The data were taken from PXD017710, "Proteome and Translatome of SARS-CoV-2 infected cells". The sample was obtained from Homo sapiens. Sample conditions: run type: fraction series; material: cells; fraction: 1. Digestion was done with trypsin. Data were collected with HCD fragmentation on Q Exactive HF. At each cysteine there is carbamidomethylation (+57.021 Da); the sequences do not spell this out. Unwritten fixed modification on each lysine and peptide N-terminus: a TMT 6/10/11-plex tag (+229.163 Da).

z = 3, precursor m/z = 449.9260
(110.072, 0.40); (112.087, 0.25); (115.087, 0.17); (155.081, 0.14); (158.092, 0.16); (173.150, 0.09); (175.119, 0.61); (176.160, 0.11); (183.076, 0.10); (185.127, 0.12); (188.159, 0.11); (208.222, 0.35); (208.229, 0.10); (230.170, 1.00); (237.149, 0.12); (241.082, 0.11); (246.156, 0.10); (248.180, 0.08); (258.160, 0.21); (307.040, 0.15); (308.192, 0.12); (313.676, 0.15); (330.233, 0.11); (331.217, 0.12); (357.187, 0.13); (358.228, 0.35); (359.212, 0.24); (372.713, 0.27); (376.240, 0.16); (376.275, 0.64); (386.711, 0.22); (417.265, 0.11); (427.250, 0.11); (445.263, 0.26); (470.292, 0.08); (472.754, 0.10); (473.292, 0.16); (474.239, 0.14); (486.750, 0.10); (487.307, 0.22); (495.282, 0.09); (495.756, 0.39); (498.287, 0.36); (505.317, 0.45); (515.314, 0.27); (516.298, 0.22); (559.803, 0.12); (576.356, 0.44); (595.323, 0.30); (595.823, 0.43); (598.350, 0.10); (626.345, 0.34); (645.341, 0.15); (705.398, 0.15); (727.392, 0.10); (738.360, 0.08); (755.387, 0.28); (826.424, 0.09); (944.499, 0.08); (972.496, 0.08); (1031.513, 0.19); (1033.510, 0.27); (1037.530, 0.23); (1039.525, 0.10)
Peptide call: ERQEAEK 99%
Mods: only the fixed ones
Chemical formula: C51[13C]8H100N14[15N]2O19
Theoretical neutral mass: 1346.7560 Da
Precursor mass error: +0.1 ppm
Share of listed intensity explained: 43%
Measured neutral mass: 1346.756 Da
Order not shown by the fragments: none
Peak identities:
(110.072, 0.40) unassigned; (112.087, 0.25) imm(R-NH3); (115.087, 0.17) unassigned; (155.081, 0.14) unassigned; (158.092, 0.16) unassigned; (173.150, 0.09) unassigned; (175.119, 0.61) unassigned; (176.160, 0.11) unassigned; (183.076, 0.10) unassigned; (185.127, 0.12) unassigned; (188.159, 0.11) unassigned; (208.222, 0.35) unassigned; (208.229, 0.10) unassigned; (230.170, 1.00) cleaved tag; (237.149, 0.12) unassigned; (241.082, 0.11) unassigned; (246.156, 0.10) unassigned; (248.180, 0.08) unassigned; (258.160, 0.21) b2++; (307.040, 0.15) unassigned; (308.192, 0.12) unassigned; (313.676, 0.15) b3-NH3++; (330.233, 0.11) unassigned; (331.217, 0.12) a1; (357.187, 0.13) unassigned; (358.228, 0.35) unassigned; (359.212, 0.24) b1; (372.713, 0.27) unassigned; (376.240, 0.16) unassigned; (376.275, 0.64) y1; (386.711, 0.22) b4++; (417.265, 0.11) unassigned; (427.250, 0.11) unassigned; (445.263, 0.26) unassigned; (470.292, 0.08) unassigned; (472.754, 0.10) unassigned; (473.292, 0.16) unassigned; (474.239, 0.14) unassigned; (486.750, 0.10) b6++; (487.307, 0.22) y2-H2O; (495.282, 0.09) y6++; (495.756, 0.39) unassigned; (498.287, 0.36) b2-NH3; (505.317, 0.45) y2; (515.314, 0.27) b2; (516.298, 0.22) unassigned; (559.803, 0.12) unassigned; (576.356, 0.44) y3; (595.323, 0.30) unassigned; (595.823, 0.43) unassigned; (598.350, 0.10) unassigned; (626.345, 0.34) b3-NH3; (645.341, 0.15) unassigned; (705.398, 0.15) y4; (727.392, 0.10) unassigned; (738.360, 0.08) unassigned; (755.387, 0.28) b4-NH3; (826.424, 0.09) b5-NH3; (944.499, 0.08) a6; (972.496, 0.08) b6; (1031.513, 0.19) unassigned; (1033.510, 0.27) unassigned; (1037.530, 0.23) unassigned; (1039.525, 0.10) unassigned